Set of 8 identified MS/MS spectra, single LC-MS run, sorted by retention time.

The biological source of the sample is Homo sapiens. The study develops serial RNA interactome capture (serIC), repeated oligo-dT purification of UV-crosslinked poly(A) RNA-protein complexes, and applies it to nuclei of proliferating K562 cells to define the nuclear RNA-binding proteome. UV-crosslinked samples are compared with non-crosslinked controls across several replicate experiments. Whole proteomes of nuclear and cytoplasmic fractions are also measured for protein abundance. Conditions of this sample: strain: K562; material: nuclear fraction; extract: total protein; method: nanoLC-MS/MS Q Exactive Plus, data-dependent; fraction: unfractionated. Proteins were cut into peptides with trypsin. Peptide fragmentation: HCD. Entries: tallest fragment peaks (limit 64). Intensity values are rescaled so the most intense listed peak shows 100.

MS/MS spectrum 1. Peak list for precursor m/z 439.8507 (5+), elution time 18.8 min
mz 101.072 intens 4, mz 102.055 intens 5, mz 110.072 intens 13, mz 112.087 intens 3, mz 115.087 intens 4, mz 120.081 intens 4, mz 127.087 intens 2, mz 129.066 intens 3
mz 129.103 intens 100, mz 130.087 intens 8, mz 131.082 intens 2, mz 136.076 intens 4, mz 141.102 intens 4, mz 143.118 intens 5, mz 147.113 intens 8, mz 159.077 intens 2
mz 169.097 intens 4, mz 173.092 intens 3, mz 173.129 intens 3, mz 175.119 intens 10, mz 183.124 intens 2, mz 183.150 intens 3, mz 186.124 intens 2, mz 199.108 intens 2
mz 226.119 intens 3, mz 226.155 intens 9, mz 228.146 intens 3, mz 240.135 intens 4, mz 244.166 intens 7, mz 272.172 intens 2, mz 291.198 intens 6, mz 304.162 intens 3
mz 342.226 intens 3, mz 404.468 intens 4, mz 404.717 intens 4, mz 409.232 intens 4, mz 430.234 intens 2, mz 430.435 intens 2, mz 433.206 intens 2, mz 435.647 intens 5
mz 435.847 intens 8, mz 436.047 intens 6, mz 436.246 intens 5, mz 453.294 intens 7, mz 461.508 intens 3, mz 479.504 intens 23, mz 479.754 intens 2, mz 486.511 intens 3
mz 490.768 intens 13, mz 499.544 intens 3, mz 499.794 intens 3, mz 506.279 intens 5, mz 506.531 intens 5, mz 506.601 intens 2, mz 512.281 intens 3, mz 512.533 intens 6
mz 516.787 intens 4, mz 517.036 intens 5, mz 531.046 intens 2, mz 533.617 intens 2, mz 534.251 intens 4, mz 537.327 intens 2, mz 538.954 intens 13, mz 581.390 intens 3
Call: RAPKKPLTRAEVGEKTEER - fairly confident
Modifications: none
Elemental formula: C93H163N31O30
Precursor mass error: -0.5 ppm
Cleavages seen: 8 of 18
Observed mass: 2194.217 Da
Order not shown by the fragments: R1-A2, P3-K4, L7-K15
Peak annotations: 102.055 -> immonium E; 112.087 -> immonium R-NH3; 175.119 -> y1; 228.146 -> b2; 291.198 -> b5++; 304.162 -> y2; 433.206 -> y3; 436.246 -> prec-H2O^5; 453.294 -> b4; 506.601 -> y13+++; 534.251 -> y4; 538.954 -> y14+++; 581.390 -> b5

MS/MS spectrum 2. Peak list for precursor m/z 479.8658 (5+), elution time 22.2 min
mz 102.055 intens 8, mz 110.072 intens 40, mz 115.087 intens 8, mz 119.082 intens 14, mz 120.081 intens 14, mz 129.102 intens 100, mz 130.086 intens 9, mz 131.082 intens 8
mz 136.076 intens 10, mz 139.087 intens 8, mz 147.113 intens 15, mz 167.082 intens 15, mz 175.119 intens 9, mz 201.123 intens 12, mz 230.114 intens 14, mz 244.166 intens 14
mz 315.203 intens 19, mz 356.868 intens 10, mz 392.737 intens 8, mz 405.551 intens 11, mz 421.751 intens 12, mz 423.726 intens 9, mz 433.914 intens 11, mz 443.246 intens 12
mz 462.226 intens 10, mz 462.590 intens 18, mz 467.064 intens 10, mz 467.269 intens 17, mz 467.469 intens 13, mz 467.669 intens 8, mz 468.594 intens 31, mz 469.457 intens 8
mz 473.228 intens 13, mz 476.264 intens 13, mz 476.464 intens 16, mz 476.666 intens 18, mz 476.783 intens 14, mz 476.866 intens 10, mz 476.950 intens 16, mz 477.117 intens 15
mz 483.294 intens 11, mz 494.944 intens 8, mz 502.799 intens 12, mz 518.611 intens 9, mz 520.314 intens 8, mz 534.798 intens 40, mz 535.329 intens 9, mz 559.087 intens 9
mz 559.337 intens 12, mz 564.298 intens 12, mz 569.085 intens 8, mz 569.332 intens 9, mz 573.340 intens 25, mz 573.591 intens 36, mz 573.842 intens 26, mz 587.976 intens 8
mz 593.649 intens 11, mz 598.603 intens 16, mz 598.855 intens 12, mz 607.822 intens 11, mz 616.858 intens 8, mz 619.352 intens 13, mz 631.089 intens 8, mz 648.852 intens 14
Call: TQKKAEVEGKDLPEHAVLKM[Oxidation]K - fairly confident
Modifications: oxidation on M20
Elemental formula: C104H179N29O33S
Precursor mass error: -0.6 ppm
Cleavages seen: 9 of 20
Observed mass: 2394.293 Da
Order not shown by the fragments: T1-Q2, K3-K10, P13-E14, L18-M20
Peak annotations: 102.055 -> immonium E; 110.072 -> immonium H; 129.102 -> y1-H2O; 130.086 -> y1-NH3; 147.113 -> y1; 230.114 -> b2; 356.868 -> y9+++; 405.551 -> b11+++; 421.751 -> y7++; 443.246 -> b12+++; 467.064 -> prec-CH4SO^5; 467.269 -> prec-CH4SO^5 isotope; 467.469 -> prec-CH4SO^5 2nd isotope; 467.669 -> prec-CH4SO^5 3rd isotope; 476.264 -> prec-H2O^5; 476.464 -> prec-NH3^5; 476.666 -> prec-NH3^5 isotope; 476.866 -> prec-NH3^5 2nd isotope; 502.799 -> y9-CH4SO++; 518.611 -> b14+++; 534.798 -> y9++; 535.329 -> y4; 564.298 -> b15+++; 587.976 -> b16+++; 607.822 -> b11++; 616.858 -> y11-CH4SO++; 648.852 -> y11++

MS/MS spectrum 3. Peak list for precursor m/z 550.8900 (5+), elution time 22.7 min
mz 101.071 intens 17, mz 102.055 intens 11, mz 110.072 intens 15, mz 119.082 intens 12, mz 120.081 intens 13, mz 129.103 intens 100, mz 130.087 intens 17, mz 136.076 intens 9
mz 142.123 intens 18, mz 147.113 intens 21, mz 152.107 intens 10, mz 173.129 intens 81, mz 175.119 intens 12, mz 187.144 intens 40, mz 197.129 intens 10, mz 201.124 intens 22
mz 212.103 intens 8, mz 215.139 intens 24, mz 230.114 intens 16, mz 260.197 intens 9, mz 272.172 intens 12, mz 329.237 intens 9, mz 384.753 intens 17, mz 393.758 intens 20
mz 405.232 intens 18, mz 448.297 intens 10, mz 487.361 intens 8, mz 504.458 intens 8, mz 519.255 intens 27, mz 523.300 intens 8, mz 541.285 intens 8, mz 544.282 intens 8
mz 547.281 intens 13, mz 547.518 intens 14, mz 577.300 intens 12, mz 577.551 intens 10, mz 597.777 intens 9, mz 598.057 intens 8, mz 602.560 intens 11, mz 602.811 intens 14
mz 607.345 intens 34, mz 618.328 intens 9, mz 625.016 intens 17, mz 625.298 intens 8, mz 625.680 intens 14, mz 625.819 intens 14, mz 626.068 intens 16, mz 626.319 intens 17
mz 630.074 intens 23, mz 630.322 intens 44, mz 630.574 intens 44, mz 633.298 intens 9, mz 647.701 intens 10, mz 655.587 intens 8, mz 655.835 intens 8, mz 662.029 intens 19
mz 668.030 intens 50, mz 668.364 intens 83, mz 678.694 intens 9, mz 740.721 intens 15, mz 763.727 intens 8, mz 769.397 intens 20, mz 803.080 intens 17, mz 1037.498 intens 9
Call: LTQTSGQSTHTHKEPASGDEGIKVLK picked at isotope +1 - fairly confident
Modifications: none
Elemental formula: C116H193N35O42
Cleavages seen: 11 of 25
Observed mass: 2749.414 Da (M+1 peak)
Order not shown by the fragments: L1-T2, S5-Q7, S8-E14, P15-A16, S17-D19, G21-I22, K23-V24
Peak annotations: 101.071 -> immonium Q; 102.055 -> immonium E; 110.072 -> immonium H; 129.103 -> y1-H2O; 130.087 -> y1-NH3; 147.113 -> y1; 187.144 -> a2; 197.129 -> b2-H2O; 215.139 -> b2; 260.197 -> y2; 329.237 -> y6++; 384.753 -> y7-H2O++; 393.758 -> y7++; 405.232 -> y12+++; 487.361 -> y4; 523.300 -> y10++; 547.281 -> prec-NH3^5; 607.345 -> y12++; 678.694 -> y19+++; 769.397 -> y22+++; 803.080 -> y23+++

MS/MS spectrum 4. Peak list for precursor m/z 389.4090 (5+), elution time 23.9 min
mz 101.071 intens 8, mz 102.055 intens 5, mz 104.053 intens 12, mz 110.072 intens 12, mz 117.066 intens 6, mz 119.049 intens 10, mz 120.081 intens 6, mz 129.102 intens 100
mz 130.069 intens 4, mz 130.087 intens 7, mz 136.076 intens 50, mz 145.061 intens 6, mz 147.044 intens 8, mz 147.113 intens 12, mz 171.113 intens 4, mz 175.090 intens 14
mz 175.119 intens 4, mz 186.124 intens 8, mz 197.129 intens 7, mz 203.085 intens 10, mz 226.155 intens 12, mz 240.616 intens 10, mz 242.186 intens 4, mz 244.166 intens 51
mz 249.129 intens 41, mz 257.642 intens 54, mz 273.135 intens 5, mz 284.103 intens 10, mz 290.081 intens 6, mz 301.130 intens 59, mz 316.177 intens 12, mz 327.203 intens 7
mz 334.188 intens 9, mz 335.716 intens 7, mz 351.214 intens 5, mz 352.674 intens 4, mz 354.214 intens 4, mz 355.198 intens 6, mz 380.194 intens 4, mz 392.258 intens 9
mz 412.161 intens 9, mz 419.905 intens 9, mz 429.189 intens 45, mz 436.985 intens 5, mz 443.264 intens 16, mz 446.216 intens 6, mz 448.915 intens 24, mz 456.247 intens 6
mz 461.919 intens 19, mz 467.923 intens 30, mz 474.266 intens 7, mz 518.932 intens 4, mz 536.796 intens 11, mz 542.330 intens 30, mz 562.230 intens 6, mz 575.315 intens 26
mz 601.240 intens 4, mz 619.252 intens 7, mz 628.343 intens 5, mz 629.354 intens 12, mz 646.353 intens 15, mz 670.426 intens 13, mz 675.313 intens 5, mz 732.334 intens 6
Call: YHQIGSGKC[Carbamidomethyl]EIKVAQPK - confident
Modifications: carbamidomethylation on C9
Elemental formula: C85H139N25O25S
Precursor mass error: -0.4 ppm
Cleavages seen: 12 of 16
Observed mass: 1942.009 Da
Order not shown by the fragments: Y1-H2, G7-K8, C9-E10, A14-Q15
Peak annotations: 101.071 -> immonium Q; 102.055 -> immonium E; 110.072 -> immonium H; 117.066 -> int GS-CO; 129.102 -> y1-H2O; 130.087 -> y1-NH3; 136.076 -> immonium Y; 145.061 -> int GS; 147.113 -> y1; 171.113 -> int IG; 186.124 -> int GK; 226.155 -> y2-H2O; 242.186 -> int IK; 244.166 -> y2; 273.135 -> a2; 290.081 -> int C[Carbamidomethyl]E; 301.130 -> b2; 327.203 -> y6-NH3++; 335.716 -> y6++; 354.214 -> y3-H2O; 355.198 -> y3-NH3; 392.258 -> y7++; 412.161 -> b3-NH3; 419.905 -> y11+++; 429.189 -> b3; 443.264 -> y4; 448.915 -> y12+++; 467.923 -> y13+++; 536.796 -> y9++; 542.330 -> y5; 629.354 -> y11++; 670.426 -> y6

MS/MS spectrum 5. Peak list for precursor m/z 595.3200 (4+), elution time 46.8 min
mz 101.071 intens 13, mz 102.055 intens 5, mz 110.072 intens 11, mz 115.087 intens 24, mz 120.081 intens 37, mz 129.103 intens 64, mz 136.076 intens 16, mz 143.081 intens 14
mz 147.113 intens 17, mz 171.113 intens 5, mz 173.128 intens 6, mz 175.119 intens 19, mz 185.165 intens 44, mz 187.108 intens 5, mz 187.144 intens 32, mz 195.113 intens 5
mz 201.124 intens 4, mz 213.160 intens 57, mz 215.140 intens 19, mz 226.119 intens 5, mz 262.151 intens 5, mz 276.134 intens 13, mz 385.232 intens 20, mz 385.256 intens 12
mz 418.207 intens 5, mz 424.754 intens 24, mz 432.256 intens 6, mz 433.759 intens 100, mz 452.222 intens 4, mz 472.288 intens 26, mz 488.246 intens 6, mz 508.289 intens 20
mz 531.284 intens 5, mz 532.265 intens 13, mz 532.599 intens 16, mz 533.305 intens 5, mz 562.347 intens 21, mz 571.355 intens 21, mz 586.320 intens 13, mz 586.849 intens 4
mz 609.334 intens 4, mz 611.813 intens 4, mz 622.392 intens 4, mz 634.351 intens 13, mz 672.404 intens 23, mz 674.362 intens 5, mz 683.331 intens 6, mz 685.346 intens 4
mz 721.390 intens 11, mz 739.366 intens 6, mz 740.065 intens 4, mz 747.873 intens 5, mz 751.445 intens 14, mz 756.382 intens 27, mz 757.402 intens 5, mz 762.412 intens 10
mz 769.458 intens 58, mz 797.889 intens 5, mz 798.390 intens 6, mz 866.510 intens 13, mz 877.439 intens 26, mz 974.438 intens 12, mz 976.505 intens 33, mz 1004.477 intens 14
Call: AAFQKQNDTPKGPQPPTVSPIR picked at isotope +1 - fairly confident
Modifications: none
Elemental formula: C105H169N31O32
Cleavages seen: 12 of 21
Observed mass: 2377.251 Da (M+1 peak)
Order not shown by the fragments: F3-Q4, K5-Q6, N7-D8, P10-Q14, P20-I21
Peak annotations: 101.071 -> immonium Q; 115.087 -> a2; 120.081 -> immonium F; 143.081 -> b2; 173.128 -> int TV-CO; 175.119 -> y1; 187.108 -> int VS; 195.113 -> int PP; 201.124 -> int TV; 226.119 -> int PQ; 276.134 -> int FQ; 385.232 -> y7++; 385.256 -> y3; 418.207 -> b4; 424.754 -> y8-H2O++; 433.759 -> y8++; 452.222 -> b8++; 472.288 -> y4; 508.289 -> int PKGPQ; 571.355 -> y5; 672.404 -> y6; 674.362 -> b6; 747.873 -> b14-NH3++; 751.445 -> y7-H2O; 756.382 -> b14++; 769.458 -> y7; 866.510 -> y8; 1004.477 -> b9

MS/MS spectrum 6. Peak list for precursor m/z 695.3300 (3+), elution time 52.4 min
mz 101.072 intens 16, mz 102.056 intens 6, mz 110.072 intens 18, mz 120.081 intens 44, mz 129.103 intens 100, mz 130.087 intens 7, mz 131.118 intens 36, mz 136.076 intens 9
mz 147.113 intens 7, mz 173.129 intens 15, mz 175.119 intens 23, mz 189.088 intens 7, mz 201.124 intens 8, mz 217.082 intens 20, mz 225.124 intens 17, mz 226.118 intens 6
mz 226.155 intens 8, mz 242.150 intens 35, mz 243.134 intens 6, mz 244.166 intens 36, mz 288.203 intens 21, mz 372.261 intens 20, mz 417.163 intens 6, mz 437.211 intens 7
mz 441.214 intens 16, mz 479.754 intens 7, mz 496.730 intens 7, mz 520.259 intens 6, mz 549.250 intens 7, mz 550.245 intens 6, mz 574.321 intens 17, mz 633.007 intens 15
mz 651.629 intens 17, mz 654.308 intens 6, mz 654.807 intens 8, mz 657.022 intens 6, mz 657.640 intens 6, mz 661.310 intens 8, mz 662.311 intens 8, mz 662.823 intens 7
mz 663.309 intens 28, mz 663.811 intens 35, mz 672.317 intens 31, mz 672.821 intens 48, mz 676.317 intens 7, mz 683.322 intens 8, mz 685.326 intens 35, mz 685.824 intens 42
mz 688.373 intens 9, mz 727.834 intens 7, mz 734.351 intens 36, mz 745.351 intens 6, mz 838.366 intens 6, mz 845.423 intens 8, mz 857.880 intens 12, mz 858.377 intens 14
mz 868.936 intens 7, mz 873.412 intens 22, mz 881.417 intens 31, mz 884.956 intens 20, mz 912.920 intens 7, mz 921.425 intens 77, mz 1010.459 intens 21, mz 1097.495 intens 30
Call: LQKEMQDLSEFC[Carbamidomethyl]SDKPK picked at isotope +1 - fairly confident
Modifications: carbamidomethylation on C12
Elemental formula: C88H143N23O31S2
Cleavages seen: 11 of 16
Observed mass: 2082.968 Da (M+1 peak)
Order not shown by the fragments: L1-Q2, K3-Q6, S13-D14
Peak annotations: 101.072 -> immonium Q; 102.056 -> immonium E; 120.081 -> immonium F; 129.103 -> y1-H2O; 130.087 -> y1-NH3; 147.113 -> y1; 173.129 -> int LS-CO; 189.088 -> int SE-CO; 201.124 -> int LS; 217.082 -> int SE; 225.124 -> b2-NH3; 226.155 -> y2-H2O; 242.150 -> b2; 244.166 -> y2; 372.261 -> y3; 437.211 -> b7++; 441.214 -> y7++; 496.730 -> y8-H2O++; 549.250 -> y9++; 574.321 -> y5; 654.308 -> y11-H2O++; 654.807 -> y11-H2O++ isotope; 663.309 -> y11++; 663.811 -> y11++ isotope; 734.351 -> y6; 845.423 -> a7; 873.412 -> b7; 881.417 -> y7; 912.920 -> y15-NH3++; 921.425 -> y15++; 1010.459 -> y8; 1097.495 -> y9

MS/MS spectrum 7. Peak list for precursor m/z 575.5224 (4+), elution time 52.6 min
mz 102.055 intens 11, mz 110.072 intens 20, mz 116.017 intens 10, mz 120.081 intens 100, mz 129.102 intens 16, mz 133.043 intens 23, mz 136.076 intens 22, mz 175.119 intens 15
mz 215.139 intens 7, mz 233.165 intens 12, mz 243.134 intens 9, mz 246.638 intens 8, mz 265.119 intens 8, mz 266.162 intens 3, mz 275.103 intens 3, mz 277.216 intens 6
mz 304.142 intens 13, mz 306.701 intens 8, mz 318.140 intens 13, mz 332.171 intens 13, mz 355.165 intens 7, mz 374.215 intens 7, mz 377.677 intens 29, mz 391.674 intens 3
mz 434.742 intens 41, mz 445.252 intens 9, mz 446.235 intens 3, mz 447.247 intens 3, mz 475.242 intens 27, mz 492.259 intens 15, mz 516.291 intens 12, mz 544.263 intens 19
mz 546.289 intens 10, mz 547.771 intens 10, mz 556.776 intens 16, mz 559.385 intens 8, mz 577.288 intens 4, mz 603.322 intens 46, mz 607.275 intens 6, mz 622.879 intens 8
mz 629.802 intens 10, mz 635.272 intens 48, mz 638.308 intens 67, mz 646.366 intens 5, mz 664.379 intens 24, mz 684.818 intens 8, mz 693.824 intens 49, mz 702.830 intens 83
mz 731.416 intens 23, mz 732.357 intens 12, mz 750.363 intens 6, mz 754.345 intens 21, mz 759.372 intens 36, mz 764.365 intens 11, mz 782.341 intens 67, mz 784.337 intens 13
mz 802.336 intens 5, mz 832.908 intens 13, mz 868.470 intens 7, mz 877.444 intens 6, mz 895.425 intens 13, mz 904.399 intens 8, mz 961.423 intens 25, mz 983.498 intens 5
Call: NRGFC[Carbamidomethyl]FLEYEDHKSAAQAR - confident
Modifications: carbamidomethylation on C5
Elemental formula: C99H147N31O31S
Precursor mass error: +0.2 ppm
Cleavages seen: 14 of 18
Observed mass: 2298.060 Da
Order not shown by the fragments: N1-F4, Q17-A18
Peak annotations: 102.055 -> immonium E; 110.072 -> immonium H; 120.081 -> immonium F; 133.043 -> immonium C(cam); 136.076 -> immonium Y; 175.119 -> y1; 215.139 -> int LE-CO; 243.134 -> int LE; 266.162 -> int HK; 318.140 -> b5++; 374.215 -> y3; 391.674 -> b6++; 434.742 -> y8++; 445.252 -> y4; 447.247 -> a4; 475.242 -> b4; 492.259 -> y9++; 516.291 -> y5; 547.771 -> y10-H2O++; 556.776 -> y10++; 603.322 -> y6; 607.275 -> a5; 635.272 -> b5; 638.308 -> y11++; 693.824 -> y12-H2O++; 702.830 -> y12++; 731.416 -> y7; 750.363 -> y13-H2O++; 754.345 -> a6; 759.372 -> y13++; 782.341 -> b6; 832.908 -> y14++; 868.470 -> y8; 895.425 -> b7; 904.399 -> y15-NH3++; 983.498 -> y9

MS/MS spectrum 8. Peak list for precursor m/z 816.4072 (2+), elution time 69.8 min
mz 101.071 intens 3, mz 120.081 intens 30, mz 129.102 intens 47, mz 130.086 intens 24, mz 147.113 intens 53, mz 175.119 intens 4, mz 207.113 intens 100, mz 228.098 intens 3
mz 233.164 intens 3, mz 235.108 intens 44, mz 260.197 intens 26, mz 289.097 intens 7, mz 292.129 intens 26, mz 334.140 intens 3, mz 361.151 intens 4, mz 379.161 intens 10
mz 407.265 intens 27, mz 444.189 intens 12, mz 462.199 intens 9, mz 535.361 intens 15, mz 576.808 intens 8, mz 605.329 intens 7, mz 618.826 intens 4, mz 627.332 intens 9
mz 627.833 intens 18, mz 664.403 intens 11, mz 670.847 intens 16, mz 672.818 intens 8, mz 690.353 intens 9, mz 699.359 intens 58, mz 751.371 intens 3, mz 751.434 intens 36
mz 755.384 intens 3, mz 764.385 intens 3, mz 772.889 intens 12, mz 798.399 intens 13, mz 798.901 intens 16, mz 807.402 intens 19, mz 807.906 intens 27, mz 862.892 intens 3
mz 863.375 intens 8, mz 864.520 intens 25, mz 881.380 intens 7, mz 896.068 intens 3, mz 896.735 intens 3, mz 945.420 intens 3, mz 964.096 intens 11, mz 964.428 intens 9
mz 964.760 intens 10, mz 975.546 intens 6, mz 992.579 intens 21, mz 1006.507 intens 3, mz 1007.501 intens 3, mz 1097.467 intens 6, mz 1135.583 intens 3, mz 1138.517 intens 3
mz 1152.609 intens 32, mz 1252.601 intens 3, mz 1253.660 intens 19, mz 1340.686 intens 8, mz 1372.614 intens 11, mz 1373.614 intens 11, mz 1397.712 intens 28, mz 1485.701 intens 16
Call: SFGSTC[Carbamidomethyl]QLSEKFIK - confident
Modifications: carbamidomethylation on C6
Elemental formula: C72H114N18O23S
Precursor mass error: -1.6 ppm
Cleavages seen: 13 of 13
Observed mass: 1630.800 Da
Order not shown by the fragments: none
Peak annotations: 101.071 -> immonium Q; 120.081 -> immonium F; 129.102 -> y1-H2O; 130.086 -> y1-NH3; 147.113 -> y1; 207.113 -> a2; 235.108 -> b2; 260.197 -> y2; 289.097 -> int C[Carbamidomethyl]Q; 292.129 -> b3; 361.151 -> b4-H2O; 379.161 -> b4; 407.265 -> y3; 462.199 -> b5-H2O; 535.361 -> y4; 576.808 -> y9++; 627.332 -> y10++; 664.403 -> y5; 670.847 -> y11++; 690.353 -> y12-H2O++; 699.359 -> y12++; 751.434 -> y6; 764.385 -> y13-NH3++; 772.889 -> y13++; 807.402 -> prec-H2O++; 807.906 -> prec-H2O++ isotope; 863.375 -> b8-H2O; 864.520 -> y7; 881.380 -> b8; 975.546 -> y8-NH3; 992.579 -> y8; 1097.467 -> b10; 1135.583 -> y9-NH3; 1152.609 -> y9; 1253.660 -> y10; 1340.686 -> y11; 1372.614 -> b12; 1373.614 -> b12 isotope; 1397.712 -> y12; 1485.701 -> b13